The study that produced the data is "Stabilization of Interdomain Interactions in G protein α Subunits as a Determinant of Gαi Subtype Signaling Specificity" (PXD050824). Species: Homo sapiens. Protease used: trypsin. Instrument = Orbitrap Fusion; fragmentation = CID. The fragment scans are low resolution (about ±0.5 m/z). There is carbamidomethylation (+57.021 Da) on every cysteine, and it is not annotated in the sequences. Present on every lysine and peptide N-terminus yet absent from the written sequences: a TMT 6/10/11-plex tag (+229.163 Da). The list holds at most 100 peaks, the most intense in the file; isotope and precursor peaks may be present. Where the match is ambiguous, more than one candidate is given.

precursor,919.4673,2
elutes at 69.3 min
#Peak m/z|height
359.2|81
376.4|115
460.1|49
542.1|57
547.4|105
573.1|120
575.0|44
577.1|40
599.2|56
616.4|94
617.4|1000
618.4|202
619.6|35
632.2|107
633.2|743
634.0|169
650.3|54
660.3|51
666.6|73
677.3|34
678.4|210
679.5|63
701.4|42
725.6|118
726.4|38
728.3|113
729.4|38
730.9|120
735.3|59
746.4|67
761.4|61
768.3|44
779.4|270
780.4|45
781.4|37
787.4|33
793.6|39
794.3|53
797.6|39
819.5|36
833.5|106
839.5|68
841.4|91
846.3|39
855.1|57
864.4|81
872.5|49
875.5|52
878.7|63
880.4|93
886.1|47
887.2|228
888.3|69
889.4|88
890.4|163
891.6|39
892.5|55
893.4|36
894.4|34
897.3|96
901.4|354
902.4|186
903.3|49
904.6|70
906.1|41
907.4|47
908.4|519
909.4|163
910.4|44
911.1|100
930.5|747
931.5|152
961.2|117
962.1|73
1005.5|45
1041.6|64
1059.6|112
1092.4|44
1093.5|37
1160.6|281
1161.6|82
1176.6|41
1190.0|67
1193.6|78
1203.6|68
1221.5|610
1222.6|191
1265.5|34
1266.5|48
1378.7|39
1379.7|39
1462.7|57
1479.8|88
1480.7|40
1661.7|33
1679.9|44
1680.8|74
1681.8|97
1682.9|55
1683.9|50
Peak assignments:
  376.4 y1+
  617.4 y4+
  746.4 y5+
  833.5 y6+
  930.5 y7+
  1059.6 y8+
  1160.6 y9+
  1378.7 y11+
  1479.8 y12+
  359.2 b1+
  460.1 b2+
  547.4 b3+
  678.4 b4+
  779.4 b5+
  908.4 b6+
  1005.5 b7+
  1092.4 b8+
  1221.5 b9+
  1462.7 b12+
  1041.6 y8-H2O+
  660.3 b4-H2O+
  761.4 b5-H2O+
  890.4 b6-H2O+
  1203.6 b9-H2O+
  1193.6 a9+
  618.4 y4+ M+1
  679.5 b4+ M+1
  780.4 b5+ M+1
  909.4 b6+ M+1
  931.5 y7+ M+1
  1093.5 b8+ M+1
  1161.6 y9+ M+1
  1222.6 b9+ M+1
  1379.7 y11+ M+1
  1480.7 y12+ M+1
Candidate peptides:
  ETSMTEPSEPGSK	0.99
PTMs: only the fixed ones
Theoretical neutral mass: 1836.9181 Da
Matched intensity: 53%
Cleavages seen: 10 of 12
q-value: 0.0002
Protein: G patch domain-containing protein 8 (GPATCH8, Q9UKJ3)
Protein's organism: Homo sapiens
Residues whose order the peaks leave open: P10-S12